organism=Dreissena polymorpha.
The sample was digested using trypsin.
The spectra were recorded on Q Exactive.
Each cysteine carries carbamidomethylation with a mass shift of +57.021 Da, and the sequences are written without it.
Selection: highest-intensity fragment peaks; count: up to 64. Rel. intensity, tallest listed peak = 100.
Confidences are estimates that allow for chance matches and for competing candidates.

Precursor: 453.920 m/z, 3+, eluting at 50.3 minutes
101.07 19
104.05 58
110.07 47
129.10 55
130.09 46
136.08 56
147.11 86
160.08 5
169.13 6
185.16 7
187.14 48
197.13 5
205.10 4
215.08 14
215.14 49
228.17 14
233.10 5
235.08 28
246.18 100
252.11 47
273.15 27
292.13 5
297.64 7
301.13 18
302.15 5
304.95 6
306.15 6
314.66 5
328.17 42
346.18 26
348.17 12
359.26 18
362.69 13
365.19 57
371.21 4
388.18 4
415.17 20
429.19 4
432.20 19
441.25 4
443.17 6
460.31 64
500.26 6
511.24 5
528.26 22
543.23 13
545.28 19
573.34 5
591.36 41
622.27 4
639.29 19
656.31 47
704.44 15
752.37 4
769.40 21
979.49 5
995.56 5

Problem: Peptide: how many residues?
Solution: A total of 11 residues.

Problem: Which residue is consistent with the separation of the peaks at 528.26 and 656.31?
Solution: Here the gap is 128.05, a match for glutamine (Q) with its residue mass of 128.06.

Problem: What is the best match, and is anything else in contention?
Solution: LNHYQVMTILK 0.95

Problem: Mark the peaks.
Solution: 147.11 [y1]; 187.14 [y3²⁺]; 704.44 [y6]; 995.56 [y8]; 365.19 [b3]; 528.26 [b4]; 656.31 [b5]; 129.10 [y1-H2O]; 130.09 [y1-NH3]; 348.17 [b3-NH3]; 639.29 [b5-NH3]; 500.26 [a4]; 197.13 [int TI-H2O]; 205.10 [int MT-CO]; 215.08 [int MT-H2O]; 215.14 [int TI]; 233.10 [int MT]; 252.11 [int NH]; 292.13 [int YQ]; 301.13 [int HY]; 328.17 [int MTI-H2O]; 346.18 [int MTI]; 415.17 [int NHY]; 543.23 [int NHYQ]; 101.07 [imm(Q)]; 104.05 [imm(M)]; 110.07 [imm(H)]; 136.08 [imm(Y)]